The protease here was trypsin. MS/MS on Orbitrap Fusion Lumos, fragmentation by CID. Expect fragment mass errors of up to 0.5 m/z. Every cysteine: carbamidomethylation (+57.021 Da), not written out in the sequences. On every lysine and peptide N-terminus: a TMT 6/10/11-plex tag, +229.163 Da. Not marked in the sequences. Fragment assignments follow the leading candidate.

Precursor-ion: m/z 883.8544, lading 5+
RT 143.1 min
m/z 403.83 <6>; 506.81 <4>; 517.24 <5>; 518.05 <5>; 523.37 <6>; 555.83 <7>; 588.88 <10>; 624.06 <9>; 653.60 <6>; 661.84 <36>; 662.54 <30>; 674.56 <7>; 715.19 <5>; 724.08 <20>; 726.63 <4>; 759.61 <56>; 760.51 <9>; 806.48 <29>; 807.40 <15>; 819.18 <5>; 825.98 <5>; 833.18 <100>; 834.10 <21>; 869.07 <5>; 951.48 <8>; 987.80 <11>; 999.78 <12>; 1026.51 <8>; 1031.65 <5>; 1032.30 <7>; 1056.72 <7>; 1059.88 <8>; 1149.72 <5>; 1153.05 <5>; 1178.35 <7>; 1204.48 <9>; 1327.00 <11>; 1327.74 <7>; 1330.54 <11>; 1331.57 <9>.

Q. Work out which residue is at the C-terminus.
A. K, that is, lysine.

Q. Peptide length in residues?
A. Residue count: 33.

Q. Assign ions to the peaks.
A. 523.37 (y2), 806.48 (y4), 403.83 (y4²⁺), 661.84 (y9²⁺), 726.63 (y10²⁺), 999.78 (y15²⁺), 1056.72 (y16²⁺), 1149.72 (y17²⁺), 1178.35 (y18²⁺), 1327.00 (y21²⁺), 624.06 (b7²⁺), 674.56 (b8²⁺), 724.08 (b9²⁺), 759.61 (b10²⁺), 833.18 (b11²⁺), 987.80 (b14²⁺), 1059.88 (b16²⁺), 807.40 (y4 isotope)

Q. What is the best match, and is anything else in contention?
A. KIGYNPDTVAFVPISGWNGDNM(+15.99)LEPSANM(+15.99)PWFK
Match confidence: almost certain, 98%